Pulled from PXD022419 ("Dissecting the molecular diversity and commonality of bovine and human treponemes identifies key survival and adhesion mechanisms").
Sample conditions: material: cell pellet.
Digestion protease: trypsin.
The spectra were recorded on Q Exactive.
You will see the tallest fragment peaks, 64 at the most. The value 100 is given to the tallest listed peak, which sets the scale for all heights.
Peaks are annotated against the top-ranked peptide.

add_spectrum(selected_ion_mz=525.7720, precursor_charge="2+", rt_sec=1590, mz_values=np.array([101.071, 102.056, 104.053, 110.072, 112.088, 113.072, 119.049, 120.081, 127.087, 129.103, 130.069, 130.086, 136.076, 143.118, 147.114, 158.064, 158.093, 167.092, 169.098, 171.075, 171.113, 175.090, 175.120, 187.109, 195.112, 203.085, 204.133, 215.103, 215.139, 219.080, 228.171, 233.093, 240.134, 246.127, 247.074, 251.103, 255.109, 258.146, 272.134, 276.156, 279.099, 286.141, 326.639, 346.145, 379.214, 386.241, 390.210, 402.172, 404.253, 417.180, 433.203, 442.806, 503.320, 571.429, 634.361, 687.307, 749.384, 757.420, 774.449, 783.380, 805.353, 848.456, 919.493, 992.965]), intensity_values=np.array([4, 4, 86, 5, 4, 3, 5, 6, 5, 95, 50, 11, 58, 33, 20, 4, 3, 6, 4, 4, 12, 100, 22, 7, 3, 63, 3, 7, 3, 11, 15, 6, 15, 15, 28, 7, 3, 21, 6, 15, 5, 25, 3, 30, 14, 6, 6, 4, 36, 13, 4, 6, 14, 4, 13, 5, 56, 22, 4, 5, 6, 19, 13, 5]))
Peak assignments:
102.056: imm(E)
104.053: imm(M)
129.103: y1-H2O+
130.086: y1-NH3+
143.118: internal AV-CO
147.114: y1+
171.113: internal AV
175.090: a2+
187.109: internal VD-CO
203.085: b2+
215.103: internal VD
219.080: internal DM-CO
228.171: internal VK
247.074: internal DM
258.146: y2-H2O+
276.156: y2+
286.141: internal AVD
346.145: internal VDM
386.241: y3-H2O+
404.253: y3+
417.180: b4+
503.320: y4+
634.361: y5+
749.384: y6+
848.456: y7+
919.493: y8+
Candidates:
* MAVDMVKEK (99%)
Mods: none | Formula: C44H79N11O14S2 | Backbone bonds with an ion: 8 of 8 | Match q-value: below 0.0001 | Source protein: Pyruvate, phosphate dikinase (ppdK, A0A0B7GVS2) | Position in protein: 364-372 | Observed mass: 1049.529 Da | Residues the ladder does not order: none